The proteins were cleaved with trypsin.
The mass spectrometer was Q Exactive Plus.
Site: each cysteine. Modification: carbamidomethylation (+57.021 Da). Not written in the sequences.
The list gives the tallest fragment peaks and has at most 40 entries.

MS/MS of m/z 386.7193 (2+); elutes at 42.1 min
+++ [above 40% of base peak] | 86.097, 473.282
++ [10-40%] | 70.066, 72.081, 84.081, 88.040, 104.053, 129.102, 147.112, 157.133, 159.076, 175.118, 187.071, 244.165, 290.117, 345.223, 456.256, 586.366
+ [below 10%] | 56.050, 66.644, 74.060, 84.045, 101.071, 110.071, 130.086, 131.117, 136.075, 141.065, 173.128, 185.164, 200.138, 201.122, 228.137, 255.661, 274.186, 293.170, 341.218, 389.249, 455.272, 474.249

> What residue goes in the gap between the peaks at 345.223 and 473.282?
Taking the difference yields 128.059, in agreement with glutamine (Q), residue mass 128.059.

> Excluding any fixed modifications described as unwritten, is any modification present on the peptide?
Nope.

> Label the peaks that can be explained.
175.118 [y1], 274.186 [y2], 345.223 [y3], 473.282 [y4], 586.366 [y5], 187.071 [b2], 455.272 [y4-H2O], 456.256 [y4-NH3], 88.040 [a1], 159.076 [a2], 72.081 [imm V], 84.045 [imm Q-NH3], 86.097 [imm L/I], 101.071 [imm Q]

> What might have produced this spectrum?
#1 DALQAVR: near certain, 99%

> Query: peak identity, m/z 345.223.
Assignment for m/z 345.223: y3, i.e. the last 3 residues (AVR), charge 1+.

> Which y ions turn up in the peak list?
y1, y2, y3, y4 and y5.